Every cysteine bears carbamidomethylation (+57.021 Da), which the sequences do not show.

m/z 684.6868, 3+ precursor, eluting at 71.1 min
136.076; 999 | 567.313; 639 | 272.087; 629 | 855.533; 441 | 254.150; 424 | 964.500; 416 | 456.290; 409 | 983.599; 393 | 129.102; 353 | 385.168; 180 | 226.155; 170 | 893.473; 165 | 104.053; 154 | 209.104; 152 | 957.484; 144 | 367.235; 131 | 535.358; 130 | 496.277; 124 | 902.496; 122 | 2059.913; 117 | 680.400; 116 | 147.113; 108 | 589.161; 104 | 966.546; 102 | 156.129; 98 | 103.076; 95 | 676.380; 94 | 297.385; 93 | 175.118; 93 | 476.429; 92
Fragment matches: 147.113 is y1 +K; 535.358 is y4 +FKI; 893.473 is y8; 964.500 is y9 +A; 254.150 is b2 +[Delta:H(2)C(2)]-LN; 367.235 is b3 +L; 496.277 is b4 +E; 567.313 is b5 +A; 680.400 is b6 +I; 129.102 is y1-H2O; 226.155 is a2; 104.053 is imm(M); 136.076 is imm(Y)
Match: [Delta:H(2)C(2)]-LNLEAINYMAADGDFKIK
Conf.: fairly confident, 90%
PTMs: an acetaldehyde adduct on the N-terminus
Precursor mass error: -0.6 ppm
Explained intensity: 54%
Bonds covered: 9 of 17
From protein: Galectin-1 (LGALS1, P09382)
Residues: 113-130
Observed mass: 2051.039 Da
Residues the ladder does not order: L1-N2, N7-M9, A11-D14, F15-I17

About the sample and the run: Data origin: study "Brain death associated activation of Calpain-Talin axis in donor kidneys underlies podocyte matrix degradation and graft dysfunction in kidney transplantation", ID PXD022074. organism=Homo sapiens. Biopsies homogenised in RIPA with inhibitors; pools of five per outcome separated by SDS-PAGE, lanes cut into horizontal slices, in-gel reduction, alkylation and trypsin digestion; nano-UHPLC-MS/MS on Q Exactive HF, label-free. Experimental condition: run type: fraction series; material: kidney cortex biopsy, pooled; fraction: gel slice 23. Enzymatic digestion was performed using trypsin. Instrument for these spectra: Q Exactive HF.